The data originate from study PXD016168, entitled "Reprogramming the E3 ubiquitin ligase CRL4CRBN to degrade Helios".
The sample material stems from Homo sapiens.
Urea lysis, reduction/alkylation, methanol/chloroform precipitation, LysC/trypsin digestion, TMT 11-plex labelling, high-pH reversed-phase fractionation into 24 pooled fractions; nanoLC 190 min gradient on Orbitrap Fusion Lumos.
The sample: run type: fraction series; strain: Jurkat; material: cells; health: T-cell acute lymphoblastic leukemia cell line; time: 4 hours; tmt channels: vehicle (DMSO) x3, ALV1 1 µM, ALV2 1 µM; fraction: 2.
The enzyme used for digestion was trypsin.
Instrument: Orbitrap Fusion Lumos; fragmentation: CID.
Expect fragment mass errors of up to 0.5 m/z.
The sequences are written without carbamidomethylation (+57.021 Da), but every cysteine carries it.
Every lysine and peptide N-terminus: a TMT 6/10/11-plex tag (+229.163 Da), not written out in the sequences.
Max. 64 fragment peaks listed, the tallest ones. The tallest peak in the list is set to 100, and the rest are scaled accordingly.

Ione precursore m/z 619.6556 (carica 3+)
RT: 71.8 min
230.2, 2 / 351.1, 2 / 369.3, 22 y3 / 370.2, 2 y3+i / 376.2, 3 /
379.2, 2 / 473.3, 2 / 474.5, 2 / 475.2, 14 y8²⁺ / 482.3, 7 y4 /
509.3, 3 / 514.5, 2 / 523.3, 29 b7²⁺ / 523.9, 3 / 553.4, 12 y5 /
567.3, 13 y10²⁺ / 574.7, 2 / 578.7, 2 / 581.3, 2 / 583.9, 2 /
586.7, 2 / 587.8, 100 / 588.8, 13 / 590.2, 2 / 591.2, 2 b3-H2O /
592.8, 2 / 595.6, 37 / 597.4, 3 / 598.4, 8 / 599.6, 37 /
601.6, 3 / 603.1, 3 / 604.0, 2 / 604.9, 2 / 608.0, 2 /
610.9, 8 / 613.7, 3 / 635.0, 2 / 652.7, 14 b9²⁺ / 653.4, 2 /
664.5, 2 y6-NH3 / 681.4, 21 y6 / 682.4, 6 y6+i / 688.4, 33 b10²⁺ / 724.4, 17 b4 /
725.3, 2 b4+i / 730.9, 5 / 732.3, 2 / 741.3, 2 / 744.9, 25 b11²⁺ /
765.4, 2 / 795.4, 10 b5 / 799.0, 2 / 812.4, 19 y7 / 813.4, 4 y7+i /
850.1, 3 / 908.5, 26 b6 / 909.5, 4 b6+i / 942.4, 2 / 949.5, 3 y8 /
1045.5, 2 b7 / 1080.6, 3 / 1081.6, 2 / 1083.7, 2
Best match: DTYDALHMQALPPR, 99%
PTMs: only the fixed ones
Bonds covered: 8 of 13
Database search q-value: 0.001
Residues whose order the peaks leave open: D1-D4, P12-R14